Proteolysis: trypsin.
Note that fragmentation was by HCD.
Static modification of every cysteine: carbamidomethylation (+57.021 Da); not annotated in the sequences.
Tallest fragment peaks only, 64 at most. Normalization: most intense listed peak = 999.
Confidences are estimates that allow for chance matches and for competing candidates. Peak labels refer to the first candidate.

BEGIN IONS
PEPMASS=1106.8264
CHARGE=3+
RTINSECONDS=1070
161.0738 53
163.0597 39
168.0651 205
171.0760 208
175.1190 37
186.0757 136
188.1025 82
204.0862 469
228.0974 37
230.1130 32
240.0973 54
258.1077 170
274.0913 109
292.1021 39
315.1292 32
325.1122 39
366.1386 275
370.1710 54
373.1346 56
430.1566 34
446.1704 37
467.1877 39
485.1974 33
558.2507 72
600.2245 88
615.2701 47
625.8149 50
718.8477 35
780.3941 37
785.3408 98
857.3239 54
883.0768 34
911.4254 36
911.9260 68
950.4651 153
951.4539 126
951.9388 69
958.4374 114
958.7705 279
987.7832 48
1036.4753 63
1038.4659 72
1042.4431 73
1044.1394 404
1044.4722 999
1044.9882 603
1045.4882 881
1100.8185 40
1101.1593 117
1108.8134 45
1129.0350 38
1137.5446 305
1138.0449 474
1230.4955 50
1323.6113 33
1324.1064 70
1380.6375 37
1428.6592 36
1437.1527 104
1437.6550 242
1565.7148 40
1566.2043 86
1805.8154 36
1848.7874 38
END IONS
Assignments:
ion	m/z
a2+	161.0738
y1+	175.1190
internal-P[+15.9949]GG	228.0974
internal-P[+15.9949]GS-H2O	240.0973
internal-P[+15.9949]GS	258.1077
internal-QGE	315.1292
internal-P[+15.9949]GSD	373.1346
internal-P[+15.9949]GSDG	430.1566
b5+	446.1704
internal-P[+15.9949]GSP[+15.9949]GG	485.1974
internal-P[+15.9949]GSDGK	558.2507
y13++	625.8149
y15++	718.8477
y8+	780.3941
y19++	911.4254
y19++ isotope	911.9260
y10+	950.4651
y22-NH3++	1036.4753
y34+++	1044.1394
y34+++ isotope	1044.4722
y22++	1044.9882
y22++ isotope	1045.4882
precursor-H2O+++	1100.8185
precursor-NH3+++	1101.1593
y24-NH3++	1129.0350
y24++	1137.5446
y24++ isotope	1138.0449
b14+	1230.4955
y28++	1323.6113
y28++ isotope	1324.1064
y30++	1380.6375
y31++	1437.1527
y31++ isotope	1437.6550
y34++	1565.7148
y34++ isotope	1566.2043
Top hit: GMP[+15.9949]GSP[+15.9949]GGP[+15.9949]GSDGKP[+15.9949]GPP[+15.9949]GSQGESGRP[+15.9949]GPP[+15.9949]GPSGPR
P(correct): 40%
Observed mass: 3317.457 Da